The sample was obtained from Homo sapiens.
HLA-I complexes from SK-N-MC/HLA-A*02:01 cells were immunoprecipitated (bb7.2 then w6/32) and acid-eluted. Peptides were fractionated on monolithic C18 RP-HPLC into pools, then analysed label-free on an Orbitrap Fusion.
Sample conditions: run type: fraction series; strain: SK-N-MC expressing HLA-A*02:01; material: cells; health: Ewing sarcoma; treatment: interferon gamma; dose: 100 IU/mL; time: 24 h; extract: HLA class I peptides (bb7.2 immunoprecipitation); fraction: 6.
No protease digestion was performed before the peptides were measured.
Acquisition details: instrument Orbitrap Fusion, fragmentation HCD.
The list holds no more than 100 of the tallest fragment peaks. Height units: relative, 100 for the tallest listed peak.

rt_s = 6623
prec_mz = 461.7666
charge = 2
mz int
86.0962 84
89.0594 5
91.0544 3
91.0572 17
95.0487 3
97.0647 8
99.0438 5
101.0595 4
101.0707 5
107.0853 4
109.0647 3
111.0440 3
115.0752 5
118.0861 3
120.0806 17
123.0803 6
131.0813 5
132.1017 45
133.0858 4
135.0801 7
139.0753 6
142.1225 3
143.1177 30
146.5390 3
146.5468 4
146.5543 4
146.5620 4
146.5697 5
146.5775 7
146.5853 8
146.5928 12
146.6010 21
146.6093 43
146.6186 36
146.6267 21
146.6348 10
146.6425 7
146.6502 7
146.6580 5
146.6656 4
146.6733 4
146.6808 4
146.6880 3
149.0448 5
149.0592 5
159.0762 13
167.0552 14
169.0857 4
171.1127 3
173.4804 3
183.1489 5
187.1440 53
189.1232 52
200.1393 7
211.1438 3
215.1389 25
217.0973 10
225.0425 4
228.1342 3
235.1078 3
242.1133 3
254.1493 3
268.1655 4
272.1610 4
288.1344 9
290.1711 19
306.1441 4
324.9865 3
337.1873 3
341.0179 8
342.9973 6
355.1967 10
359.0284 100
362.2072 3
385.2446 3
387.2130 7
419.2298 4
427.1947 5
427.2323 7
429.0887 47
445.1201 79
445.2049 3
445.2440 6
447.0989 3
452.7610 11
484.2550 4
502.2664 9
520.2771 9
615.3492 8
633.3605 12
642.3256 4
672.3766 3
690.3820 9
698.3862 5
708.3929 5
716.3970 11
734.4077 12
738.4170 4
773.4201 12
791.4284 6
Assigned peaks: y1 +L = 132.1017, y2 +G = 189.1232, y3 +T = 290.1711, y7 = 708.3929, b2 +TL = 215.1389, b3 +F = 362.2072, b5 +SA = 520.2771, b6 +L = 633.3605, b7 +T = 734.4077, b8 +G = 791.4284, y2-H2O = 171.1127, y3-H2O = 272.1610, y4-H2O = 385.2446, y7-H2O = 690.3820, b5-H2O = 502.2664, b6-H2O = 615.3492, b7-H2O = 716.3970, b8-H2O = 773.4201, a2 = 187.1440, p-H2O²⁺ = 452.7610, internal FSA-H2O = 288.1344, internal FSA = 306.1441, internal LFSA = 419.2298, imm(L/I) = 86.0962, imm(F) = 120.0806
First choice: TLFSALTGL
Confidence in the match: 0.99
Mods: none; Elemental formula: C43H71N9O13; Monoisotopic mass: 921.5171 Da; Precursor mass error: +1.6 ppm; Share of listed intensity explained: 37%; Cleavages seen: 6 of 8; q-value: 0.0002; From protein: CAAX prenyl protease 1 homolog (ZMPSTE24, O75844); Location: 131-139; Organism: Homo sapiens; Precursor neutral mass: 921.519 Da